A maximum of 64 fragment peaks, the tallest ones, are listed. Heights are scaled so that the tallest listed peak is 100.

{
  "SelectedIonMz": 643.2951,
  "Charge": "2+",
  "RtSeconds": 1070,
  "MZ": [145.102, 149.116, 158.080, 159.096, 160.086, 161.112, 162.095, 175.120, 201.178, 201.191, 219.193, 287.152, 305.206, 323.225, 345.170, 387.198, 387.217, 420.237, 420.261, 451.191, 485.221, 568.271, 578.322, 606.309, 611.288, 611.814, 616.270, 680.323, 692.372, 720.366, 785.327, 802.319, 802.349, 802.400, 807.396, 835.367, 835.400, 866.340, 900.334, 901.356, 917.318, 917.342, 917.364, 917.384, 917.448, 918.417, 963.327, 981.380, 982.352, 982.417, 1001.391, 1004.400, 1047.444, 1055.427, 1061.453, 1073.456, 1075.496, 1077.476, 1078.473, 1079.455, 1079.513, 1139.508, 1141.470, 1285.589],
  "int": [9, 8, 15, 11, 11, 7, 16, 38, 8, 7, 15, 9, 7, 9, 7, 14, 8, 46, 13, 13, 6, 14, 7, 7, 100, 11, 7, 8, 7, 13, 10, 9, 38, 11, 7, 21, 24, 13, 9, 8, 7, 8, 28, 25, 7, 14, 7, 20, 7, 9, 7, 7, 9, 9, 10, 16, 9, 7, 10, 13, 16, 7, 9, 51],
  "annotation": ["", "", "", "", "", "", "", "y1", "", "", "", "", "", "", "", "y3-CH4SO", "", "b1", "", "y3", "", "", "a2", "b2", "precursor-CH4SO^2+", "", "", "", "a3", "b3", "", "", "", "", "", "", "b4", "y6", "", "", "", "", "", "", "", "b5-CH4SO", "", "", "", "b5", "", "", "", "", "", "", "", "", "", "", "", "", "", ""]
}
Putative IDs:
  [iTRAQ8plex]-DWNDM[Oxidation]ER, 99%
Mods: an iTRAQ 8-plex tag on the N-terminus and oxidation on M5; Theoretical neutral mass: 1284.5712 Da; Error: +3.5 ppm; Intensity explained: 33%; Backbone bonds with an ion: 6 of 6; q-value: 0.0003; Stretches of unproven order: none

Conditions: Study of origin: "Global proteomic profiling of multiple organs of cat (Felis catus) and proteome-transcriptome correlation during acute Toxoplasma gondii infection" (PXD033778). Species sampled: Felis catus. Recorded for this sample: time: 7 days post-infection. The protein sample was treated with trypsin for digestion. Instrument | TripleTOF 5600.